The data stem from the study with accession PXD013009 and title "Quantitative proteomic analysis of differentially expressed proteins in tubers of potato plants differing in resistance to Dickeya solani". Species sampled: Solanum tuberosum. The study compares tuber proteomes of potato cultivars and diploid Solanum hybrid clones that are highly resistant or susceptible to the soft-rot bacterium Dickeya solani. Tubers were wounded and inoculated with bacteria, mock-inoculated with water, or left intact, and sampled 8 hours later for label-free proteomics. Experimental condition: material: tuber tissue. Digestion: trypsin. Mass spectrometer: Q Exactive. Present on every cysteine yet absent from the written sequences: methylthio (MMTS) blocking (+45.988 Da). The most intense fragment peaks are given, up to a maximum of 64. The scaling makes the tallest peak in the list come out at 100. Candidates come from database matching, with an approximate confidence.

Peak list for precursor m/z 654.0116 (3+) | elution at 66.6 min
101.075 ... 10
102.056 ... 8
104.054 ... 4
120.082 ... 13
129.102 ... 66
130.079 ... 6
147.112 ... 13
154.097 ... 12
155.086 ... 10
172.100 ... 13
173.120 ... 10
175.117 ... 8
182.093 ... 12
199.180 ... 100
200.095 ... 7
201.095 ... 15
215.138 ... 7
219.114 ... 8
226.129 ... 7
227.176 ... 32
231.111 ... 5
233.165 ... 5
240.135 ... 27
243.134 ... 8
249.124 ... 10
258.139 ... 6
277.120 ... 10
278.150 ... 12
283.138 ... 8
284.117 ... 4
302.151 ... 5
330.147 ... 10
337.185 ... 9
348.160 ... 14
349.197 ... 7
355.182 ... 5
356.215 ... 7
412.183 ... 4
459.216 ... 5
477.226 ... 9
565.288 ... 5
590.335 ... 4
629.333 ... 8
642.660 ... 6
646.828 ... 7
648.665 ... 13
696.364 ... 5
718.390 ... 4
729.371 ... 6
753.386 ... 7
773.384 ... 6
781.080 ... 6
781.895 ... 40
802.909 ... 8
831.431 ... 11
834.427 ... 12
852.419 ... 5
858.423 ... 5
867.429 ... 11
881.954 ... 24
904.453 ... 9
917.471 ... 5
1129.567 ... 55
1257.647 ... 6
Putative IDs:
1. IIEFAEKPQGEQLQAMK (prob. 99%)
Elemental formula: C87H142N22O27S
Monoisotopic mass: 1959.0135 Da
Precursor mass error: -0.3 ppm
Explained intensity: 48%
Bonds covered: 10 of 16
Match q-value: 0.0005
Measured neutral mass: 1959.013 Da
Order taken from the database: A5-E6, P8-Q9, G10-E11, L13-A15
Peak annotations:
101.075 ... 10 "unknown"
102.056 ... 8 "unknown"
104.054 ... 4 "imm(M)"
120.082 ... 13 "imm(F)"
129.102 ... 66 "y1-H2O"
130.079 ... 6 "unknown"
147.112 ... 13 "y1"
154.097 ... 12 "unknown"
155.086 ... 10 "unknown"
172.100 ... 13 "unknown"
173.120 ... 10 "unknown"
175.117 ... 8 "unknown"
182.093 ... 12 "unknown"
199.180 ... 100 "a2"
200.095 ... 7 "unknown"
201.095 ... 15 "unknown"
215.138 ... 7 "unknown"
219.114 ... 8 "unknown"
226.129 ... 7 "unknown"
227.176 ... 32 "b2"
231.111 ... 5 "unknown"
233.165 ... 5 "unknown"
240.135 ... 27 "unknown"
243.134 ... 8 "unknown"
249.124 ... 10 "unknown"
258.139 ... 6 "unknown"
277.120 ... 10 "unknown"
278.150 ... 12 "y2"
283.138 ... 8 "int. PQG"
284.117 ... 4 "unknown"
302.151 ... 5 "unknown"
330.147 ... 10 "unknown"
337.185 ... 9 "unknown"
348.160 ... 14 "unknown"
349.197 ... 7 "unknown"
355.182 ... 5 "unknown"
356.215 ... 7 "b3"
412.183 ... 4 "int. PQGE"
459.216 ... 5 "unknown"
477.226 ... 9 "unknown"
565.288 ... 5 "y10++"
590.335 ... 4 "y5"
629.333 ... 8 "y11++"
642.660 ... 6 "unknown"
646.828 ... 7 "unknown"
648.665 ... 13 "unknown"
696.364 ... 5 "unknown"
718.390 ... 4 "y6"
729.371 ... 6 "y13++"
753.386 ... 7 "unknown"
773.384 ... 6 "unknown"
781.080 ... 6 "unknown"
781.895 ... 40 "unknown"
802.909 ... 8 "y14++"
831.431 ... 11 "unknown"
834.427 ... 12 "unknown"
852.419 ... 5 "unknown"
858.423 ... 5 "y15-H2O++"
867.429 ... 11 "y15++"
881.954 ... 24 "unknown"
904.453 ... 9 "y8"
917.471 ... 5 "unknown"
1129.567 ... 55 "y10"
1257.647 ... 6 "y11"